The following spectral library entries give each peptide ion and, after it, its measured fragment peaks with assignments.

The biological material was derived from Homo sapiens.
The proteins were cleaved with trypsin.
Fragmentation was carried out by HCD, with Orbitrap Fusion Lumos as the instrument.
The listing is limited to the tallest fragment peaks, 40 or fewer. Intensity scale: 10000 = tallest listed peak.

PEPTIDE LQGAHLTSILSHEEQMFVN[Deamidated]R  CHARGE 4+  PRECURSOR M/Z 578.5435
mass=110.071, ab=4001, ann=H immonium
mass=120.081, ab=10000, ann=F immonium
mass=129.102, ab=6084
mass=131.118, ab=2825
mass=136.076, ab=8442
mass=141.066, ab=2146
mass=143.118, ab=2520
mass=147.113, ab=2722
mass=159.092, ab=2440
mass=173.129, ab=2400
mass=175.119, ab=5615, ann=y1
mass=178.234, ab=4648
mass=201.124, ab=3994
mass=242.150, ab=2998, ann=b2
mass=244.166, ab=2576
mass=249.160, ab=2277
mass=251.151, ab=2593
mass=266.126, ab=3501, ann=int GAH
mass=270.109, ab=3994
mass=290.146, ab=5698, ann=y2
mass=355.070, ab=4336
mass=356.071, ab=4783
mass=383.194, ab=2786
mass=389.215, ab=3303, ann=y3
mass=536.285, ab=3660, ann=y4
mass=595.768, ab=2130, ann=y9++
mass=658.325, ab=2029
mass=659.325, ab=2942
mass=667.322, ab=3083, ann=y5
mass=691.007, ab=2417
mass=727.362, ab=2046
mass=727.689, ab=4329
mass=772.409, ab=2776
mass=795.388, ab=2727, ann=y6
mass=823.424, ab=2013
mass=846.410, ab=3174, ann=y14++
mass=846.909, ab=3591, ann=y14++ isotope
mass=902.951, ab=2637, ann=y15++
mass=924.425, ab=3984, ann=y7
mass=1053.470, ab=3987, ann=y8
Confidence in the match: confident, 99%

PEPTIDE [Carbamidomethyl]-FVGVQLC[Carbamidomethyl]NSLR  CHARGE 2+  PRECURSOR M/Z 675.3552
mass=116.282, ab=273
mass=127.087, ab=321
mass=129.103, ab=303
mass=132.081, ab=509
mass=175.120, ab=720, ann=y1
mass=177.103, ab=7700, ann=a1
mass=187.144, ab=263
mass=215.140, ab=159
mass=226.119, ab=183
mass=231.150, ab=1096
mass=258.128, ab=425
mass=259.145, ab=227
mass=276.171, ab=7417, ann=a2
mass=285.156, ab=331, ann=int GVQ
mass=286.122, ab=298
mass=288.204, ab=206, ann=y2
mass=304.166, ab=1036, ann=b2
mass=316.167, ab=368
mass=361.188, ab=2257, ann=b3
mass=375.236, ab=235, ann=y3
mass=432.262, ab=173, ann=a4
mass=433.191, ab=222
mass=460.257, ab=207, ann=b4
mass=472.252, ab=226, ann=y4-NH3
mass=489.279, ab=377, ann=y4
mass=632.282, ab=211, ann=y5-NH3
mass=649.311, ab=1213, ann=y5
mass=706.398, ab=192
mass=762.395, ab=1656, ann=y6
mass=805.465, ab=330
mass=872.443, ab=241, ann=y7-H2O
mass=873.430, ab=521, ann=y7-NH3
mass=890.454, ab=3203, ann=y7
mass=918.549, ab=362
mass=989.523, ab=919, ann=y8
mass=1029.518, ab=690, ann=y9-NH3
mass=1046.544, ab=10000, ann=y9
mass=1065.617, ab=878
mass=1145.612, ab=1058, ann=y10
mass=1196.657, ab=314
Confidence in the match: probable, 85%